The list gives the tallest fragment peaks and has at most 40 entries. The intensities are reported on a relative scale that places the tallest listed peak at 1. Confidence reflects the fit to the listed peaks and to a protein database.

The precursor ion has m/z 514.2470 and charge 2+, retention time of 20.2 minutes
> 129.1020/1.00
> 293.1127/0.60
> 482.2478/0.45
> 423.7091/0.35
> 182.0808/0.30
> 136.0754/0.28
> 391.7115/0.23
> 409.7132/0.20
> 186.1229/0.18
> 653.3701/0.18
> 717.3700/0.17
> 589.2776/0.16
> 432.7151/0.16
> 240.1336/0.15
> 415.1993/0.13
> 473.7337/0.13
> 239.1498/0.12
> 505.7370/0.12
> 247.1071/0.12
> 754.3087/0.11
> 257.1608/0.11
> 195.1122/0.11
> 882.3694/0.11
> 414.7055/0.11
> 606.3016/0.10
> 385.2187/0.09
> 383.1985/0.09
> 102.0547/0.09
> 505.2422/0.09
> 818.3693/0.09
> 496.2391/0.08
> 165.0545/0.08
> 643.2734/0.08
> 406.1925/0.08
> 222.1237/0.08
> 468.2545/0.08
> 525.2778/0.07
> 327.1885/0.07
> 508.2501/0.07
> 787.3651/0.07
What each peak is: 182.0808 y1, 496.2391 y4, 643.2734 y5, 257.1608 b2, 385.2187 b3, 589.2776 b5, 717.3700 b6, 423.7091 b7++, 293.1127 y2-H2O, 754.3087 y6-NH3, 882.3694 y7-NH3, 239.1498 b2-H2O, 240.1336 b2-NH3, 468.2545 b4-CH4SO, 525.2778 b5-CH4SO, 653.3701 b6-CH4SO, 414.7055 b7-H2O++, 415.1993 b7-NH3++, 482.2478 prec-CH4SO++, 505.2422 prec-H2O++, 505.7370 prec-NH3++, 186.1229 internal-GK, 102.0547 immonium E, 136.0754 immonium Y
ID: KQQM[Oxidation]GKEY
Chance of being right: 0.99
Molecular formula: C43H70N12O15S | Theoretical neutral mass: 1026.4804 Da | Protein's organism: Homo sapiens | Observed mass: 1026.479 Da | Order taken from the database: K1-Q2

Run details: The sample comes from Homo sapiens. Fragmentation was carried out by HCD.